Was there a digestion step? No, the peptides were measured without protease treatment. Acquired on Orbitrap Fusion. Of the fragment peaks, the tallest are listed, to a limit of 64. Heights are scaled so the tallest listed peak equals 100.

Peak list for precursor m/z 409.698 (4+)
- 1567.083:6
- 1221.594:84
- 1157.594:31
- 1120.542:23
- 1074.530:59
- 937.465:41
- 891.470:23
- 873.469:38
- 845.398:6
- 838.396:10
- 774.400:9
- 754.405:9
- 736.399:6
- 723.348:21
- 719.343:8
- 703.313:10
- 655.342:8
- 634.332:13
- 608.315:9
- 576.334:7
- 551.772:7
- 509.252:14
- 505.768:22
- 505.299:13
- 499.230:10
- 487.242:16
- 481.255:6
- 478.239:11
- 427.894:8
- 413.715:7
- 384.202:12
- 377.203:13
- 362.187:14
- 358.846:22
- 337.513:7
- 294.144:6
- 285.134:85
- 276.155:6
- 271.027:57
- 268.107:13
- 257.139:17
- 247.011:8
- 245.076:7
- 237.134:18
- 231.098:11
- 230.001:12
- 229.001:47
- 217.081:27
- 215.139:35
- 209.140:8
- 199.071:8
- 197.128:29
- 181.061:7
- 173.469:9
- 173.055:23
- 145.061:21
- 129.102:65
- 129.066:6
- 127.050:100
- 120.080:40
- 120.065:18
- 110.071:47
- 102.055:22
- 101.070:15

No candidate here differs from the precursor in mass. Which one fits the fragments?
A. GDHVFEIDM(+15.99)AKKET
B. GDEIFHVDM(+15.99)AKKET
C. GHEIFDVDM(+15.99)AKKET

Answer: B

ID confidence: 99%
Annotation:
1221.594	y10
1074.530	y9
110.071	imm(H)
937.465	y8
120.080	imm(F)
873.469	y8-CH4SO
1157.594	y10-CH4SO
173.055	b2
102.055	y1-H2O
358.846	y9 3+
145.061	a2
120.065	y1
362.187	y6 2+
505.299	y4
377.203	y3
384.202	int(FHV)
231.098	y2-H2O
499.230	int(FHVD)
838.396	y7
774.400	y7-CH4SO
576.334	y5